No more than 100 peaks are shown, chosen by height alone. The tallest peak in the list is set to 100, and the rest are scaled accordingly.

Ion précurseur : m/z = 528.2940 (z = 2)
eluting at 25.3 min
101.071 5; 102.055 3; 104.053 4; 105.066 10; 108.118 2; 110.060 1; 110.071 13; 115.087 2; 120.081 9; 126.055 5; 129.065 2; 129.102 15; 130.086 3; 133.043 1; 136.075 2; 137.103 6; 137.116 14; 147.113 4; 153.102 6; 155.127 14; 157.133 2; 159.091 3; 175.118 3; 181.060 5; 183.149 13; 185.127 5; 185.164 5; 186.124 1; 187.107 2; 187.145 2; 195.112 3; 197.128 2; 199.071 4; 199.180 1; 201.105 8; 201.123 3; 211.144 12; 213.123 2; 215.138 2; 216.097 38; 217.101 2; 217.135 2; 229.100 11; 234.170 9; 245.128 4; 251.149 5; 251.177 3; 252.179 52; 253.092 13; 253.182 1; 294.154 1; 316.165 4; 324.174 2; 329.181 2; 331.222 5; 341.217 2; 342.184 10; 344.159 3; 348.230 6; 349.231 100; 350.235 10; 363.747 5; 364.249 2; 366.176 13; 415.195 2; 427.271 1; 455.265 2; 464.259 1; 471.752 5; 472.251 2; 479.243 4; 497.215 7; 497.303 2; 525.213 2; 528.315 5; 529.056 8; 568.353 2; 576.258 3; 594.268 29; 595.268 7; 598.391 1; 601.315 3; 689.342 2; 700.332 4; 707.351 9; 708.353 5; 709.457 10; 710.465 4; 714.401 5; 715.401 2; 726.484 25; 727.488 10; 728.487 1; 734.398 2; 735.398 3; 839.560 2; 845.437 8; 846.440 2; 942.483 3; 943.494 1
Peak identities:
* 155.127 = y1+ +K[+8.0142]
* 252.179 = y2+ +P
* 349.231 = y3+ +P
* 464.259 = y4+ +D
* 601.315 = y5+ +H
* 714.401 = y6+ +L
* 845.437 = y7+ +M
* 942.483 = y8+ +P
* 471.752 = y8++
* 211.144 = b2+ +LP
* 342.184 = b3+ +M
* 455.265 = b4+ +L
* 707.351 = b6+ +HD
* 137.116 = y1-H2O+
* 234.170 = y2-H2O+
* 331.222 = y3-H2O+
* 324.174 = b3-H2O+
* 689.342 = b6-H2O+
* 183.149 = a2+
* 427.271 = a4+
* 195.112 = internal-PP
* 201.105 = internal-PM-CO
* 229.100 = internal-PM
* 251.149 = internal-LH
* 253.092 = internal-HD
* 366.176 = internal-LHD
* 479.243 = internal-PMLH
* 497.215 = internal-MLHD
* 594.268 = internal-PMLHD
* 104.053 = M immonium
* 110.071 = H immonium
* 253.182 = y2+ 13C
* 350.235 = y3+ 13C
* 472.251 = y8++ 13C
* 595.268 = internal-PMLHD 13C
* 708.353 = b6+ 13C
* 715.401 = y6+ 13C
* 846.440 = y7+ 13C
* 943.494 = y8+ 13C
Sequences that fit:
1. LPMLHDPPK[+8.0142], very high
Monoisotopic mass: 1054.5725 Da; Precursor error: +0.9 ppm; Intensity explained: 60%; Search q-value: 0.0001; Source protein: Zinc finger protein 512B (ZNF512B, Q96KM6); Protein's organism: Homo sapiens; Observed mass: 1054.573 Da

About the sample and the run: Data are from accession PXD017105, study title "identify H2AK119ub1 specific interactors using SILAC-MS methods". Sample from Homo sapiens. The sample: strain: HEK293T; material: nuclear extract pull-down; extract: mononucleosome pull-down, in-gel digest; bait: H2AK119ub1 mononucleosome and unmodified H2A mononucleosome mixed. Proteins were digested with trypsin. MS2 spectra: HCD, acquired on Q Exactive.